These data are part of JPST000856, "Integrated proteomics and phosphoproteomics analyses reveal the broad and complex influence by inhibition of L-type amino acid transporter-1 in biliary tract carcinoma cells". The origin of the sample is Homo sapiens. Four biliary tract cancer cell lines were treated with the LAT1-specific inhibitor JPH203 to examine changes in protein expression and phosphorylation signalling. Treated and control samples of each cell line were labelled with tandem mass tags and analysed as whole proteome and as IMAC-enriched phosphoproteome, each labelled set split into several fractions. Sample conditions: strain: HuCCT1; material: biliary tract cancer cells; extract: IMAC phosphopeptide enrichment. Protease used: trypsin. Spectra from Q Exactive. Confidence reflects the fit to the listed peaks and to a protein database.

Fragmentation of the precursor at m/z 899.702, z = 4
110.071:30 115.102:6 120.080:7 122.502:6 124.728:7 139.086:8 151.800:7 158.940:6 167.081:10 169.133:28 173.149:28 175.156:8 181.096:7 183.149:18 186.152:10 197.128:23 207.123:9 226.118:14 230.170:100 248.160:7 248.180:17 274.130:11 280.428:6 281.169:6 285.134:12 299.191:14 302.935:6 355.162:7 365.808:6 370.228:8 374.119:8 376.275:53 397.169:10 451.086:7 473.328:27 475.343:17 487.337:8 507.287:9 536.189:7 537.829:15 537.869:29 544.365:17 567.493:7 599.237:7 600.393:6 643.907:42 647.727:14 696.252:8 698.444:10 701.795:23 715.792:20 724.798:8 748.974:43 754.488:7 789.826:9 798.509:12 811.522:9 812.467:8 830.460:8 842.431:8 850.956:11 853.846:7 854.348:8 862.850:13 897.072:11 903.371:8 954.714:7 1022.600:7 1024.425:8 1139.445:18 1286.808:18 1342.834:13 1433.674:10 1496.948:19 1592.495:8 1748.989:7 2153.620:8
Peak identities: whole tag at 230.170, y1 at 376.275, y9^2 at 748.974, y7^2 at 643.907, imm H at 110.071, y5^2 at 537.869, b12-H3PO4^2 at 715.792, y9 at 1496.948, b9-H3PO4 at 1139.445, y7 at 1286.808, y2 at 475.343, b10^2 at 647.727, y10^2 at 798.509, b1 at 397.169, b3-H3PO4 at 507.287, b14-H3PO4^2 M+1 at 854.348, int. PDK[+229.1629]IE at 812.467, b2-H3PO4 at 370.228, b11^2 at 696.252, b8-H3PO4 at 1024.425, b14-H3PO4^2 at 853.846, imm F at 120.080, int. K[+229.1629]IE at 600.393
Candidates:
- [+229.1629]-S[+79.9663]AHGDDDDDGPHFEPVVPLPDK[+229.1629]IEVK[+229.1629] | 0.99
PTMs: a TMT 6/10/11-plex tag on the N-terminus, phosphorylation on S1, a TMT 6/10/11-plex tag on K22 and a TMT 6/10/11-plex tag on K26
Monoisotopic mass: 3594.7852 Da
Matched intensity: 46%
Cleavages seen: 9 of 25
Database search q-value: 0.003
Species: Homo sapiens
Neutral mass: 3594.779 Da